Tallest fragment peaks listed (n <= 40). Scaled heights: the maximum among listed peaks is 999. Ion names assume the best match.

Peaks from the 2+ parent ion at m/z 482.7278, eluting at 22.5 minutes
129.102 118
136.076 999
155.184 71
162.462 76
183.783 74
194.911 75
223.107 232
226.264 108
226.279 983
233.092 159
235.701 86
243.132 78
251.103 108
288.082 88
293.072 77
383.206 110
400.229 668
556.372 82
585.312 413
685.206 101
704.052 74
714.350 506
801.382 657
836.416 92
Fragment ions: imm Y = 136.08, y4+ = 400.23, y8+ = 801.38, y7+ = 714.35, y6+ = 585.31, a2+ = 223.11, b2-H2O+ = 233.09, y4-NH3+ = 383.21, b2+ = 251.10
Peptide matches: {"YSEGQPGAR": "very high"}
Theoretical neutral mass: 963.4410 Da; Intensity explained: 64%; Backbone bonds with an ion: 4 of 8; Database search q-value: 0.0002; From protein: Serine hydroxymethyltransferase (CHLRE_06g293950v5, A0A2K3DQH9); Organism: Chlamydomonas reinhardtii

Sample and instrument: The study covers Synechocystis sp. PCC 6803 and Chlamydomonas reinhardtii. Experimental condition: extract: co-immunoprecipitation eluate, in-gel trypsin digest. The peptides result from digestion with trypsin. Fragmented by HCD.